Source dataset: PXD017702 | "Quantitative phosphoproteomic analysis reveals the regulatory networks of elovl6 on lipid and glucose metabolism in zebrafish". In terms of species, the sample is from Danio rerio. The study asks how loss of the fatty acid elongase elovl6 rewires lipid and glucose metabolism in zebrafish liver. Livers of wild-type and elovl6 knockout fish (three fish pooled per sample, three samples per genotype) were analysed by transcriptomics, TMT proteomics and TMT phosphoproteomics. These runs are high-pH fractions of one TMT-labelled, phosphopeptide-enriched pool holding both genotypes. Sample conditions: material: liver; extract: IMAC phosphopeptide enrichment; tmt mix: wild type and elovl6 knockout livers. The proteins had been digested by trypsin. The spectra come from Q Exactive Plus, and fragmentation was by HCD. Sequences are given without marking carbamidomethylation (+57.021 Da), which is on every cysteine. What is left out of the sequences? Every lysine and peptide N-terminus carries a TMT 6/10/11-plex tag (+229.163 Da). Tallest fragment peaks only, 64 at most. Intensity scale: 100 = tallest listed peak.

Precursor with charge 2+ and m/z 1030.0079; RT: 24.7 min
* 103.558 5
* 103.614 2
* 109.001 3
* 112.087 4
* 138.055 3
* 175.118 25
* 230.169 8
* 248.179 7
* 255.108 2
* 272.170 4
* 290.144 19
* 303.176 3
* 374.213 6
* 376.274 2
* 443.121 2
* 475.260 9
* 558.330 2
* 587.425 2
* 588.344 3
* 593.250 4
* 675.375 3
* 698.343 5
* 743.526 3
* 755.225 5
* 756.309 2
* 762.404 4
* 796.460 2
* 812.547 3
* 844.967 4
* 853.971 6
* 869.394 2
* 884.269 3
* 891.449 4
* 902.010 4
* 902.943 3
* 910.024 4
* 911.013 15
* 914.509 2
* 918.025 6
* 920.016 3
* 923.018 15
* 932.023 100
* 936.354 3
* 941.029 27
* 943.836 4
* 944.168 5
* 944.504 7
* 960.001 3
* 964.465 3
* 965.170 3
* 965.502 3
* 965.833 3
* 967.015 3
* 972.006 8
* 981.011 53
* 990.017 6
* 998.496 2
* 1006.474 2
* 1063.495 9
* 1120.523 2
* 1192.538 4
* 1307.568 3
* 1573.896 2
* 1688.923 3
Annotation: {"imm R-NH3": 112.09, "y1": 175.12, "whole tag": 230.17, "y2": 290.14, "b1": 587.43, "y5": 593.25, "b2": 743.53, "y6": 756.31, "b3-H3PO4": 812.55, "y7": 869.39, "y8-H2O": 964.47, "precursor-H3PO4²⁺": 981.01}
Best hit: KRS[Phospho]S[Phospho]ILYSTDDR
Certainty: very strong, 99%
Other possibilities: none
Modified residues: phosphorylation on S3 and phosphorylation on S4
Calculated monoisotopic mass: 2057.9954 Da
Precursor error: +2.8 ppm
Explained intensity: 27%
Backbone bonds with an ion: 7 of 11
Protein match: GPI alpha-1,2-mannosyltransferase 3 (pigb, Q7SXZ1)
Taxon: Danio rerio
Measured neutral mass: 2058.001 Da
Residues the ladder does not order: S3-I5, S8-D10